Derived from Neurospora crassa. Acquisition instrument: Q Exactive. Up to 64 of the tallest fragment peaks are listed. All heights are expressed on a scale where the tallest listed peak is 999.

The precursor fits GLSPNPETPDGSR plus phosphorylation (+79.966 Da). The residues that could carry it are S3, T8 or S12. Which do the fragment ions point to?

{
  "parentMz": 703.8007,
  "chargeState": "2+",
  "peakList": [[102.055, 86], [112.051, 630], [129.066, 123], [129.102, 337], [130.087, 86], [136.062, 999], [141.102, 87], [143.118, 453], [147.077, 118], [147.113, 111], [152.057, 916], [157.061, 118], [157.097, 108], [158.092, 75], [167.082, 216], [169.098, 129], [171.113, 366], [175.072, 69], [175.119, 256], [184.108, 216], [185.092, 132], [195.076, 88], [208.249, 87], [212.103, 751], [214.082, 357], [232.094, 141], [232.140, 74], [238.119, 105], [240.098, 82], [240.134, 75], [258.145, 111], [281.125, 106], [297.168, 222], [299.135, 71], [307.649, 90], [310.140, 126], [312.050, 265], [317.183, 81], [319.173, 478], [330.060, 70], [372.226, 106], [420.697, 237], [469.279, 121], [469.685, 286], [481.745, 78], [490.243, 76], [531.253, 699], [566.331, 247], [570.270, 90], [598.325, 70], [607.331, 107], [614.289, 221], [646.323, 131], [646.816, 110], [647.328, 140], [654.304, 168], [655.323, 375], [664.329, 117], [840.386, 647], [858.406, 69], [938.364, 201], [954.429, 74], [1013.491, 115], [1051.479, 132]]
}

Result: site T8, GLSPNPET[Phospho]PDGSR. The signal assigned to y3 at 319.173 and y5 at 531.253 is compatible with T8 and not with S12. Checked against b3 at 258.145, y8²⁺ at 469.685 and y8 at 938.364: T8 fits, no fit for S3.

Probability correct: 99%
Matched peaks: 531.253 -> y5, 840.386 -> y8-H3PO4, 319.173 -> y3, 143.118 -> a2, 171.113 -> b2, 469.685 -> y8²⁺, 175.119 -> y1, 420.697 -> y8-H3PO4²⁺, 614.289 -> y6-H3PO4, 938.364 -> y8, 1051.479 -> y10-H3PO4, 258.145 -> b3, 281.125 -> internal SPN-H2O, 307.649 -> y6-H3PO4²⁺, 102.055 -> immonium E, 240.134 -> b3-H2O, 158.092 -> y1-NH3, 954.429 -> y9-H3PO4, 299.135 -> internal SPN